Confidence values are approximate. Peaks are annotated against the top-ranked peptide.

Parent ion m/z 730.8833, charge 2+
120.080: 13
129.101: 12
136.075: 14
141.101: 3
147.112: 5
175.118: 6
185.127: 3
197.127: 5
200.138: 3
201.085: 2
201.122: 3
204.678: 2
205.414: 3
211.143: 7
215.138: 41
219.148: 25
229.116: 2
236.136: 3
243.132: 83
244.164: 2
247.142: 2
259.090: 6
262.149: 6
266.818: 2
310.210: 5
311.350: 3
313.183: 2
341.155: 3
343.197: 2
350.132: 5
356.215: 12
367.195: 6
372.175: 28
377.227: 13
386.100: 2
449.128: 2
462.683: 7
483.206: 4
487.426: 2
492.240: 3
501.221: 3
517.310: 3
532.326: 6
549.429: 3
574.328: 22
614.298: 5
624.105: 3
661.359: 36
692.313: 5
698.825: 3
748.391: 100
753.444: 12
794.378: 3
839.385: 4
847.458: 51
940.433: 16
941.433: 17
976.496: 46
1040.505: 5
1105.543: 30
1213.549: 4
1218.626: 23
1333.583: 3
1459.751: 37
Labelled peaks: y1 175.118 | int. AL 185.127 | int. LS 201.122 | a2 215.138 | int. EV 229.116 | b2 243.132 | int. EE 259.090 | y2 262.149 | int. GAAL 313.183 | int. AALS 343.197 | b3 356.215 | int. ELE 372.175 | y5 517.310 | y6 574.328 | b5 614.298 | y7 661.359 | y8 748.391 | y9 847.458 | y10 976.496 | y11 1105.543 | y12 1218.626
Assignment: LELEEVSSGAALSR
P(correct): 0.99
Alternative assignments: none close
PTMs: none; Molecular formula: C61H105N17O24; Precursor error: +0.1 ppm; Backbone bonds with an ion: 10 of 13; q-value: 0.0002; Observed mass: 1459.752 Da; Stretches of unproven order: L1-E2, A10-L12

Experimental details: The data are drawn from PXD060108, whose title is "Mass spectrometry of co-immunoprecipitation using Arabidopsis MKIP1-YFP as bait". The sample was prepared from Arabidopsis thaliana. Co-immunoprecipitation with anti-YFP beads coupled to shotgun proteomics was used to identify proteins bound to the plastid protein MKIP1 in Arabidopsis lines expressing MKIP1-YFP, with untransformed wild-type (Col-0) plants as controls. Three independent experiments with multiple replicate plants were analysed separately. Conditions of this sample: strain: Col-0; extract: anti-YFP co-immunoprecipitate. The digestion used trypsin. The instrument used was Q Exactive. Charge deconvolution was applied to those fragments whose charge was readable.